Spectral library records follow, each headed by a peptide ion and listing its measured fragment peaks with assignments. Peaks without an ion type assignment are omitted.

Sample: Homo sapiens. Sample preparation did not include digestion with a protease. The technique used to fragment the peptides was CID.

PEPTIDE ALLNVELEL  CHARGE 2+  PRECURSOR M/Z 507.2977
<pre>
243.134   41 = y2-H2O;
261.145   17 = y2;
298.212   7 = b3;
354.166   26 = internal-ELE-H2O;
372.176   20 = internal-ELE;
374.228   63 = y3;
412.255   18 = b4;
483.328   6 = a5;
485.260   36 = y4-H2O;
511.324   26 = b5;
602.340   19 = y5;
623.341   9 = b6-NH3;
640.367   78 = b6;
716.376   9 = y6;
736.427   10 = b7-NH3;
753.453   47 = b7;
865.472   13 = b8-NH3;
882.496   100 = b8
</pre>
Certainty: secure, 99%

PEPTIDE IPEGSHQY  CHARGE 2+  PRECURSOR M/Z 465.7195
<pre>
211.143   4 = b2;
292.128   5 = y2-H2O;
310.139   5 = y2;
340.186   4 = b3;
375.182   18 = b7²⁺;
400.171   3 = y7-H2O²⁺;
400.664   5 = y7-NH3²⁺;
409.177   100 = y7²⁺;
591.252   10 = y5;
621.299   13 = b6;
636.272   3 = internal-PEGSHQ;
702.280   3 = y6-H2O;
720.295   9 = y6;
817.348   15 = y7
</pre>
Certainty: secure, 99%